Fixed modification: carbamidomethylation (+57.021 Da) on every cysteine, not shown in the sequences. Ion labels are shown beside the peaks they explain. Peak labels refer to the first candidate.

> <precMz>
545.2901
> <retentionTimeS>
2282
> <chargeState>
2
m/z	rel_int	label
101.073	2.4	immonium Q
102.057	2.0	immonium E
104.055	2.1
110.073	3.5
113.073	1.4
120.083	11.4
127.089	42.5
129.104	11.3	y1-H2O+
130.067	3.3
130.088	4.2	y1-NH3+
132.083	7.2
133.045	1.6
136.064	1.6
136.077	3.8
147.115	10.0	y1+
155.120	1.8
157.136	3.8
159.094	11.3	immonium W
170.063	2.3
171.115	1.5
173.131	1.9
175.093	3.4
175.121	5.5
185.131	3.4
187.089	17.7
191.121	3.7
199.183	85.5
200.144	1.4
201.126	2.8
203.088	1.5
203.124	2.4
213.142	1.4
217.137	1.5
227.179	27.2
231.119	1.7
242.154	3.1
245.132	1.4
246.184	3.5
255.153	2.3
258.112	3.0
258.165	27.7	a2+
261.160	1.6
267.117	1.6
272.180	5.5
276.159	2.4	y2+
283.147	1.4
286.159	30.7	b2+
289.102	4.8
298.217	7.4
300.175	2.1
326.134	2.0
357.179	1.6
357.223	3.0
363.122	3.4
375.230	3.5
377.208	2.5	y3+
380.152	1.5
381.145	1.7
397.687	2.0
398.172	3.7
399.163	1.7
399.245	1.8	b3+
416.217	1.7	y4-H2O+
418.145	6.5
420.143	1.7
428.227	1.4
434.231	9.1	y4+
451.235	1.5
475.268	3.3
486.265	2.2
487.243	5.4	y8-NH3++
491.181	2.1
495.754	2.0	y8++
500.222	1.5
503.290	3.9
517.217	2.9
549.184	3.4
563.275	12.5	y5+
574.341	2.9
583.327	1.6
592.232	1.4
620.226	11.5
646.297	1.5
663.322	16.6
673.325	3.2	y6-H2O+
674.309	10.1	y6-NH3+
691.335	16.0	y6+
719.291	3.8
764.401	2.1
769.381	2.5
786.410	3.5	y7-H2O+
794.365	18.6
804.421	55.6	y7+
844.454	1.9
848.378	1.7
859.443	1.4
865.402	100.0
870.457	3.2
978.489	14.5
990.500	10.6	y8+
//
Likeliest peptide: VWLQEGTEK - 99%
PTMs: none
Theoretical neutral mass: 1088.5502 Da
Error: +14.1 ppm
Explained intensity: 31%
Cleavages seen: 8 of 8
Protein match: 23S rRNA (Guanosine(2251)-2'-O)-methyltransferase RlmB (rlmB, A0A1D2KGZ7)
Position in protein: 25-33
Species: Brochothrix thermosphacta
Measured neutral mass: 1088.566 Da
Order not shown by the fragments: none

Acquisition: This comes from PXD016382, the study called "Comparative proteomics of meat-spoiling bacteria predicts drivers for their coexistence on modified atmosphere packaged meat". Experimental condition: material: bacterial cells; medium: meat simulation medium; time: exponential growth phase. The protease used was trypsin. Fragmentation: HCD; instrument: Q Exactive HF-X.